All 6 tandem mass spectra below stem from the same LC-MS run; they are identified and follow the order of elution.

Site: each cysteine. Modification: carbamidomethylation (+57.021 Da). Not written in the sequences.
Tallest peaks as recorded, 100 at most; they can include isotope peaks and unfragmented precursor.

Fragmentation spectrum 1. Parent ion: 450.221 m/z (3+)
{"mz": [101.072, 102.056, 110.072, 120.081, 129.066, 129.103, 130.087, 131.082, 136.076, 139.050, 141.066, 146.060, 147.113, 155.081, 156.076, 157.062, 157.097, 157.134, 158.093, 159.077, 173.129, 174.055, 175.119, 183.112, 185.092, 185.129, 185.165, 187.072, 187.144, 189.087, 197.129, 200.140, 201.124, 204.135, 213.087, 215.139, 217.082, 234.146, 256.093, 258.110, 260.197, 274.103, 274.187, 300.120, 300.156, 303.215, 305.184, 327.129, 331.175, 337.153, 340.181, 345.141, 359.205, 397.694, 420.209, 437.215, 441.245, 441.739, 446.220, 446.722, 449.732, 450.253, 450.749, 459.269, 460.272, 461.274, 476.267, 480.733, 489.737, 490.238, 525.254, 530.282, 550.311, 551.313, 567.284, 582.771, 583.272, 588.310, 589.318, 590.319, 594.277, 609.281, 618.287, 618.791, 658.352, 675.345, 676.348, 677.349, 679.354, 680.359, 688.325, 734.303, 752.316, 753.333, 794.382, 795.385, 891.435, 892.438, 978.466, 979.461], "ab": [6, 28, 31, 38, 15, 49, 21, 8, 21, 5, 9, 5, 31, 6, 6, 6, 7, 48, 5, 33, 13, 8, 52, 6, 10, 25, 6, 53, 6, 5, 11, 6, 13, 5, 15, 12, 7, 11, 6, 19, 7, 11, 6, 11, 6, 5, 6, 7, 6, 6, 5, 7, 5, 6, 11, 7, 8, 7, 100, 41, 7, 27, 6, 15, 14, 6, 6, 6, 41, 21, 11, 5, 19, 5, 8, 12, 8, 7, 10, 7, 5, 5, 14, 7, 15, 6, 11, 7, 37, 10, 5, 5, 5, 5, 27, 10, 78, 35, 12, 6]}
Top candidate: IADASPDEGW(kyn)KR
Reliability: 90%
Other candidates: none in contention
Share of listed intensity explained: 60%; Bonds covered: 10 of 11; Source protein: Titin (TTN, Q8WZ42); Species: Homo sapiens
Peak assignments: 446.220 y7^2, 891.435 y7, 187.072 int AD, 175.119 y1, 157.134 a2, 446.722 y7^2 13C, 489.737 y8^2, 679.354 y5, 892.438 y7 13C, 159.077 int AS, 102.056 imm(E), 794.382 y6, 185.129 b2, 490.238 y8^2 13C, 550.311 y4, 258.110 int ADA, 213.087 int PD, 618.287 y11^2, 978.466 y8, 582.771 y10^2, 274.103 int DAS, 525.254 y9^2, 300.120 int SPD, 795.385 y6 13C, 680.359 y5 13C, 185.092 int SP, 141.066 int AS-H2O, 583.272 y10^2 13C, 131.082 int AS-CO, 157.097 int SP-CO, 437.215 y7-H2O^2, 345.141 int ADAS, 618.791 y11^2 13C, 480.733 y8-H2O^2, 979.461 y8 13C, 331.175 y5-H2O^2, 397.694 y6^2, 256.093 int DAS-H2O, 476.267 y3-NH3, 300.156 b3, 551.313 y4 13C, 158.093 y1-NH3, 303.215 y2, 340.181 y5^2, 609.281 y11-H2O^2

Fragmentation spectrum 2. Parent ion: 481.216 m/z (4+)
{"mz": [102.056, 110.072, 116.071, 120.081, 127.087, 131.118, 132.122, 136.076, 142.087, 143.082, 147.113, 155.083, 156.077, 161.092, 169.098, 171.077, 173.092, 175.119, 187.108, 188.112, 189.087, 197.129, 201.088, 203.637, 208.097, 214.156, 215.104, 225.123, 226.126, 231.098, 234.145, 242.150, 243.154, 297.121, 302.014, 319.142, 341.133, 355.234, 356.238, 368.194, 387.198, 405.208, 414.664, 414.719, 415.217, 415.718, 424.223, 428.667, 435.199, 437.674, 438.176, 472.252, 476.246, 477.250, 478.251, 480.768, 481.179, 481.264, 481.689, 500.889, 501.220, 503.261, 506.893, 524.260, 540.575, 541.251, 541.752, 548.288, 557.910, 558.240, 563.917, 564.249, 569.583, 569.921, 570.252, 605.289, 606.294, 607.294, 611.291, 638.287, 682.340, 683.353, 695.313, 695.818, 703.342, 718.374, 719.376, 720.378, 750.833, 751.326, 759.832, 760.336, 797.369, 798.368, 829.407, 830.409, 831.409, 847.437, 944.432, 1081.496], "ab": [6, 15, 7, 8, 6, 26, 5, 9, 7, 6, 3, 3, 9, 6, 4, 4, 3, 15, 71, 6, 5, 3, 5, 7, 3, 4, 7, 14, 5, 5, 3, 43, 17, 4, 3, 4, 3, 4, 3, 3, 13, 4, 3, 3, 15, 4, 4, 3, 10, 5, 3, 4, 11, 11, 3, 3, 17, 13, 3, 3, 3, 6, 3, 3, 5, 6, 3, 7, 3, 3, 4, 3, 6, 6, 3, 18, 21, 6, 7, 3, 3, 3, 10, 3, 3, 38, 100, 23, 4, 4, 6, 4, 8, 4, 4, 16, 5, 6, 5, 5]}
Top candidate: DVSTENGHHFWSHPDR as its M+1 isotope
Reliability: 99%
Other candidates: none in contention
Share of listed intensity explained: 28%; Bonds covered: 12 of 15; Source protein: Sarcoplasmic reticulum histidine-rich calcium-binding protein (HRC, P23327); Species: Homo sapiens
Peak assignments: 187.108 a2, 110.072 imm(H), 175.119 y1, 387.198 y3, 695.313 y11^2, 797.369 y6, 120.081 imm(F), 611.291 y5, 215.104 b2, 569.583 y14^3, 759.832 y12^2, 102.056 imm(E), 188.112 a2 13C, 541.251 y8^2, 569.921 y14^3 13C, 944.432 y7, 540.575 y13^3, 1081.496 y8, 798.368 y6 13C, 751.326 y12-NH3^2, 750.833 y12-H2O^2, 760.336 y12^2 13C, 438.176 int ENGH, 570.252 y14^3 13C2, 638.287 y10^2, 541.752 y8^2 13C, 695.818 y11^2 13C, 524.260 y4, 506.893 y12^3

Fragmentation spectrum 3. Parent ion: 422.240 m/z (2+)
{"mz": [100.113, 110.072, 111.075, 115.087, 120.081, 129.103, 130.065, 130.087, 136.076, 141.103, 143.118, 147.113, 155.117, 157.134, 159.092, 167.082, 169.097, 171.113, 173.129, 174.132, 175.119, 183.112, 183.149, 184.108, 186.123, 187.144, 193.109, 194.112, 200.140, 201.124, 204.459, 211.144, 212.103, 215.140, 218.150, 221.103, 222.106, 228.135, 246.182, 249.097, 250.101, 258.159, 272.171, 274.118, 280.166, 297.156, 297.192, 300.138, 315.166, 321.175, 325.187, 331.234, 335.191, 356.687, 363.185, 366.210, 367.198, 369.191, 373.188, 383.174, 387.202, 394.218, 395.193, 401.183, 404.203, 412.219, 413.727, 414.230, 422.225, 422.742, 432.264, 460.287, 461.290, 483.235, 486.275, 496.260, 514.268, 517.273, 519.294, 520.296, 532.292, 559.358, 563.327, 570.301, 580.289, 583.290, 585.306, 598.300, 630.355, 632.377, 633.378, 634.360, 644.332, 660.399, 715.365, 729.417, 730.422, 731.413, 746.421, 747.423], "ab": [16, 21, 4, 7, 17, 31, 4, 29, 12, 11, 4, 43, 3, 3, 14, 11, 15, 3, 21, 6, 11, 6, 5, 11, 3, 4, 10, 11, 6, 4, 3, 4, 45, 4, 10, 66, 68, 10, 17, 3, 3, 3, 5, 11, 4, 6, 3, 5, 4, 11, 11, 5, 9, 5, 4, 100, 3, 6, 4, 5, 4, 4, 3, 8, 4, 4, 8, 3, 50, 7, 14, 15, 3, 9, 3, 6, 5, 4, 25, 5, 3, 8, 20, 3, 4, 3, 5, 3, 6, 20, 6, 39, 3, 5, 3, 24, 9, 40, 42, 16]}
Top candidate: PNISWVK
Reliability: 99%
Other candidates: none in contention
Share of listed intensity explained: 31%; Bonds covered: 6 of 6; Source protein: Titin (TTN, Q8WZ42); Species: Homo sapiens
Peak assignments: 212.103 b2, 147.113 y1, 746.421 y6, 129.103 y1-H2O, 130.087 y1-NH3, 519.294 y4, 632.377 y5, 246.182 y2, 747.423 y6 13C, 432.264 y3, 159.092 imm(W), 325.187 b3, 184.108 a2, 413.727 precursor-NH3^2, 297.156 int NIS-H2O, 369.191 int ISW-H2O, 633.378 y5 13C, 520.296 y4 13C, 412.219 b4, 387.202 int ISW, 373.188 int SWV, 315.166 int NIS, 580.289 b5-H2O, 414.230 precursor-NH3^2 13C, 395.193 b4-NH3, 486.275 int ISWV, 598.300 b5, 297.192 a3, 570.301 a5

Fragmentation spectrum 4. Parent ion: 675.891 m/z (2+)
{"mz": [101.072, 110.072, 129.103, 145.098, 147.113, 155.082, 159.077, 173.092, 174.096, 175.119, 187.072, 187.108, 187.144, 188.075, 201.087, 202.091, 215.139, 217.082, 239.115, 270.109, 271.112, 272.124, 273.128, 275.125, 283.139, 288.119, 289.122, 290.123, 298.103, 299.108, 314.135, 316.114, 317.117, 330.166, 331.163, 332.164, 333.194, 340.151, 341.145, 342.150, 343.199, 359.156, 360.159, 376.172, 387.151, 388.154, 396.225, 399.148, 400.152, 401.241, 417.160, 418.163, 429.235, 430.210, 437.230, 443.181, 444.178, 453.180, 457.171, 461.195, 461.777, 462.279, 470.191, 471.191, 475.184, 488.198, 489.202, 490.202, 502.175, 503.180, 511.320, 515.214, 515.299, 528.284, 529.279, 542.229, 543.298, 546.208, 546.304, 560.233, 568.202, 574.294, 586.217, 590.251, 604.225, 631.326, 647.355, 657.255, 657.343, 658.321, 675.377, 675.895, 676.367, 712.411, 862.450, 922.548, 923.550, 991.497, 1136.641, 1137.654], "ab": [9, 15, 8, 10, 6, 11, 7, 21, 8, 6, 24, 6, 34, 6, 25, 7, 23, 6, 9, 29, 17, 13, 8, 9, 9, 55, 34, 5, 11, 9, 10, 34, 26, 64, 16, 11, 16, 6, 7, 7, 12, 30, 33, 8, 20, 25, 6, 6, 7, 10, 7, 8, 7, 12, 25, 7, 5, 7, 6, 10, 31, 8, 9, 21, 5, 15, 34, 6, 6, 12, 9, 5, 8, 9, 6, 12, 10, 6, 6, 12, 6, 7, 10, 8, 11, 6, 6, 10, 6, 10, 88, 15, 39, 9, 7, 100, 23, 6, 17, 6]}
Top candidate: TIDVPISGRPAPK
Reliability: 99%
Other candidates: none in contention
Share of listed intensity explained: 24%; Bonds covered: 5 of 12; Source protein: Titin (TTN, Q8WZ42); Species: Homo sapiens; Cleavage: one end was not made by the enzyme
Peak assignments: 922.548 y9, 330.166 b3, 187.144 a2, 461.777 y9^2, 923.550 y9 13C, 215.139 b2, 1136.641 y11, 675.895 precursor^2, 401.241 a4, 712.411 y7, 462.279 y9^2 13C, 129.103 y1-H2O, 429.235 b4, 147.113 y1, 1137.654 y11 13C

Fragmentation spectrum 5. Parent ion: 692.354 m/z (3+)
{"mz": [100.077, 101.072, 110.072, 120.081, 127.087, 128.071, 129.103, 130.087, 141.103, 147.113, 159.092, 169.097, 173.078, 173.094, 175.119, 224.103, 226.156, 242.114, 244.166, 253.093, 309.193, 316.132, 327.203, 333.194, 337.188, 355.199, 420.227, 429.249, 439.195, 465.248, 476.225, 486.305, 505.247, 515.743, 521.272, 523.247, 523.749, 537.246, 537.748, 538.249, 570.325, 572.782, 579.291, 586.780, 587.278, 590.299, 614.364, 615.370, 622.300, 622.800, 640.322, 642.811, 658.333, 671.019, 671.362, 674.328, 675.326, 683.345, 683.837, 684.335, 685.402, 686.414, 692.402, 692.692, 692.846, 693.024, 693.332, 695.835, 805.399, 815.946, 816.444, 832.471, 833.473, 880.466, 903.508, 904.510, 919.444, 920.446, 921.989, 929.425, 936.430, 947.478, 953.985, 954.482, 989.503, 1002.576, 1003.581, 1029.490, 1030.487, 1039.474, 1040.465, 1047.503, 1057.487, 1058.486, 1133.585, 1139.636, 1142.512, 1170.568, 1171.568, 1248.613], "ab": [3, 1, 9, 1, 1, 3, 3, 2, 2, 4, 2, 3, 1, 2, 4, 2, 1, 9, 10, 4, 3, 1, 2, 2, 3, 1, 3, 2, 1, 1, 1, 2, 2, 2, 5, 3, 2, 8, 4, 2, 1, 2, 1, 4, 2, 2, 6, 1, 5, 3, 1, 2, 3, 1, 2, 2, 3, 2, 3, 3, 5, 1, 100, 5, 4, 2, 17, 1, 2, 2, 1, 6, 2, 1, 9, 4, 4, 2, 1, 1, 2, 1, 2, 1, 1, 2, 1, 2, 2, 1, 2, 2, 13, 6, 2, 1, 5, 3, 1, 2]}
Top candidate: PAM(ox)EGPHTVHVAFAGAPITR
Reliability: 99%
Other candidates: none in contention
Share of listed intensity explained: 27%; Bonds covered: 12 of 19; Source protein: Filamin-C (FLNC, Q14315); Species: Homo sapiens
Peak assignments: 110.072 imm(H), 903.508 y9, 537.246 b10^2, 832.471 y8, 614.364 y6, 685.402 y7, 622.300 b12^2, 175.119 y1, 904.510 y9 13C, 537.748 b10^2 13C, 586.780 b11^2, 169.097 b2, 622.800 b12^2 13C, 1002.576 y10, 141.103 a2, 833.473 y8 13C, 486.305 y4, 815.946 y16^2, 538.249 b10^2 13C2, 587.278 b11^2 13C, 936.430 b9, 953.985 y18^2, 671.362 int PHTVHV, 316.132 b3, 954.482 y18^2 13C, 816.444 y16^2 13C, 615.370 y6 13C, 695.835 b13^2, 1003.581 y10 13C, 880.466 y17^2, 120.081 imm(F), 671.019 precursor-CH4SO^3, 570.325 y11^2, 921.989 y18-CH4SO^2, 989.503 y19^2, 1139.636 y11

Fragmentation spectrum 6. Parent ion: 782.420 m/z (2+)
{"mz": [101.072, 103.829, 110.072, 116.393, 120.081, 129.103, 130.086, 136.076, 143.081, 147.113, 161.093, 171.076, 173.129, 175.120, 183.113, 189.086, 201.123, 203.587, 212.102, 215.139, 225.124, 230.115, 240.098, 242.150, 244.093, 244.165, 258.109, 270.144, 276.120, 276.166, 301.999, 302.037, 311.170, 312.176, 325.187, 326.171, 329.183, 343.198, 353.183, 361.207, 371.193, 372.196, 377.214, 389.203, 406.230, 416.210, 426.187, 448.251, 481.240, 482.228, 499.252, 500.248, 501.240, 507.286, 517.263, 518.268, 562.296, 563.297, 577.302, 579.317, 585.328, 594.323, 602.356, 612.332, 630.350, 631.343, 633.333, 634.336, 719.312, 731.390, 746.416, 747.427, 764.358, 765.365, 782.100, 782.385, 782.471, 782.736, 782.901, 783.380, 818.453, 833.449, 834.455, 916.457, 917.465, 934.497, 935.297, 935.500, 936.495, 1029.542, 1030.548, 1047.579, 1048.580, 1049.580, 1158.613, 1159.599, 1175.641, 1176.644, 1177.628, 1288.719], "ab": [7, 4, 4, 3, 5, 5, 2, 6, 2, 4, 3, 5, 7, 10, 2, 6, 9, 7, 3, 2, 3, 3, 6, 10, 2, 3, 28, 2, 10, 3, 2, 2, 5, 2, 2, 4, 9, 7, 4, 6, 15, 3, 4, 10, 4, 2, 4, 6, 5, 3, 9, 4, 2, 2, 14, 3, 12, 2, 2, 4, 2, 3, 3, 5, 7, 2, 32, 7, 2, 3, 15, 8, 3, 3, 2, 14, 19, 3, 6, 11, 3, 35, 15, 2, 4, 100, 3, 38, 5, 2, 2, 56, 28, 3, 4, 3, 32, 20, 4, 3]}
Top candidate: TSSLQITSIANATTR
Reliability: 99%
Other candidates: none in contention
Share of listed intensity explained: 76%; Bonds covered: 13 of 14; Source protein: Hydroxyacyl-coenzyme A dehydrogenase, mitochondrial (HADH, Q16836); Species: Homo sapiens; Cleavage: one end was not made by the enzyme
Peak assignments: 934.497 y9, 1047.579 y10, 935.500 y9 13C, 833.449 y8, 1175.641 y11, 633.333 y6, 1048.580 y10 13C, 258.109 b3-H2O, 1176.644 y11 13C, 371.193 b4-H2O, 746.416 y7, 834.455 y8 13C, 517.263 b5, 562.296 y5, 175.120 y1, 276.120 b3, 242.150 int LQ, 389.203 b4, 201.123 int SL, 329.183 int SLQ, 499.252 b5-H2O, 101.072 imm(Q), 343.198 int QIT, 630.350 b6, 634.336 y6 13C, 173.129 int SL-CO, 189.086 b2, 361.207 a4, 448.251 y4, 612.332 b6-H2O, 936.495 y9 13C2, 311.170 int SLQ-H2O, 171.076 b2-H2O, 377.214 y3, 579.317 y11-H2O^2, 1158.613 y11-NH3, 917.465 y9-NH3, 161.093 a2, 1049.580 y10 13C2, 372.196 b4-H2O 13C, 1288.719 y12, 276.166 y2, 518.268 b5 13C, 731.390 b7, 325.187 int QIT-H2O, 1030.548 y10-NH3, 563.297 y5 13C, 312.176 int SLQ-H2O 13C, 215.139 int IT, 183.113 int SL-H2O

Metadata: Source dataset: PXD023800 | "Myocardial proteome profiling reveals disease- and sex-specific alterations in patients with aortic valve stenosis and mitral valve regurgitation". The sample originates from Homo sapiens. Conditions of this sample: run type: pooled QC; method: Q Exactive HF-X, label-free data-dependent acquisition, unfractionated. The proteins underwent trypsin digestion. The technique used to fragment the peptides was HCD.